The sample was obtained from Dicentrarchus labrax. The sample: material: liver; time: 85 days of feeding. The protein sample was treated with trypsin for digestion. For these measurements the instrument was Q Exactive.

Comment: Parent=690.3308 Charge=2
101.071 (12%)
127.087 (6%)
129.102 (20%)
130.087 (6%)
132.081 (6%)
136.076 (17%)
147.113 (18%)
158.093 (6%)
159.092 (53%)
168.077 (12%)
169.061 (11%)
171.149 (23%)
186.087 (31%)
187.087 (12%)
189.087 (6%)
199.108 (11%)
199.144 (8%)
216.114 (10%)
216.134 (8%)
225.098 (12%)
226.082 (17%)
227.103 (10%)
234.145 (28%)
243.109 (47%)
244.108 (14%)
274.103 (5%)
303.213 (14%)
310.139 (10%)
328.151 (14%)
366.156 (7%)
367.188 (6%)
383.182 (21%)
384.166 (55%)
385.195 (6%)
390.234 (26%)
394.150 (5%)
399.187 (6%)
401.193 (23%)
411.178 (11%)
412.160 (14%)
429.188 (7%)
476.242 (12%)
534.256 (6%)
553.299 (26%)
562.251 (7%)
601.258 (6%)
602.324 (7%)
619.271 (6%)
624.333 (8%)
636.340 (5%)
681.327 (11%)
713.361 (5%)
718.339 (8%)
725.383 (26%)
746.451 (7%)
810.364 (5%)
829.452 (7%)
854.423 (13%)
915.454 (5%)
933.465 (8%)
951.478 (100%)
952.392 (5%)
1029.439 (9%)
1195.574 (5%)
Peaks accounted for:
147.113  y1
234.145  y2
390.234  y4
553.299  y5
624.333  y6
725.383  y7
854.423  y8
951.478  y9
476.242  y9 2+
186.087  b2
243.109  b3
429.188  b4
129.102  y1-H2O
130.087  y1-NH3
216.134  y2-H2O
933.465  y9-H2O
168.077  b2-H2O
169.061  b2-NH3
225.098  b3-H2O
226.082  b3-NH3
411.178  b4-H2O
412.160  b4-NH3
1029.439  b10-H2O
101.071  a1
158.093  a2
401.193  a4
681.327  prec-H2O 2+
199.108  internal PE-CO
216.114  internal GW-CO
227.103  internal PE
244.108  internal GW
310.139  internal PET-H2O
328.151  internal PET
399.187  internal PETA
562.251  internal PETAY
619.271  internal PETAYG
136.076  imm(Y)
159.092  imm(W)
Call: QGGWPETAYGVSK, probability 0.99
Formula: C62H90N16O20
Matched intensity: 73%
Bond coverage: 10 of 12
Organism: Dicentrarchus labrax
Measured neutral mass: 1378.647 Da
Residues the ladder does not order: Q1-G2, G10-V11